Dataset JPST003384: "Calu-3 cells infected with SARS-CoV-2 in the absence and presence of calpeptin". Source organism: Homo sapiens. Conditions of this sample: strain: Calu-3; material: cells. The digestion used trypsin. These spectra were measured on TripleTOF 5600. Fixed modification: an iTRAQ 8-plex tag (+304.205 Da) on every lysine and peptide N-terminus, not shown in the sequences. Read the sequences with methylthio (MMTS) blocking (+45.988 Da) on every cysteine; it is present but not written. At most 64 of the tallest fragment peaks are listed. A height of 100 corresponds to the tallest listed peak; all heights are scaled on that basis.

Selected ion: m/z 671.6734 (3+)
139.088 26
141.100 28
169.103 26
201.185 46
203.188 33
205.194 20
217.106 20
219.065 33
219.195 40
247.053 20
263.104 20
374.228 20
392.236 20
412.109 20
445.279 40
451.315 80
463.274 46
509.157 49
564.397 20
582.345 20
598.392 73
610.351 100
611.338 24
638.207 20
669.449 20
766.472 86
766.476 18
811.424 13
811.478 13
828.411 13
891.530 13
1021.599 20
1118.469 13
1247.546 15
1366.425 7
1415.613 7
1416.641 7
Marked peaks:
y1+ +K: 451.315
y2+ +F: 598.392
y4+ +PA: 766.476
b2+ +SA: 463.274
b3+ +F: 610.351
b8+: 1247.546
b10+ +PA: 1415.613
b2-H2O+: 445.279
a3+: 582.345
Candidates:
- SAFPCFDEPAFK - 0.90
PTMs: only the fixed ones
Chemical formula: C79[13C]14H137N19[15N]2O24S2
Error: -0.7 ppm
Explained intensity: 37%
Backbone bonds with an ion: 5 of 11
Protein: Leucyl-cystinyl aminopeptidase (LNPEP, Q9UIQ6)
Residues: 301-312
Taxon: Homo sapiens
Measured neutral mass: 2011.998 Da
Residues whose order the peaks leave open: S1-A2, P4-E8, P9-A10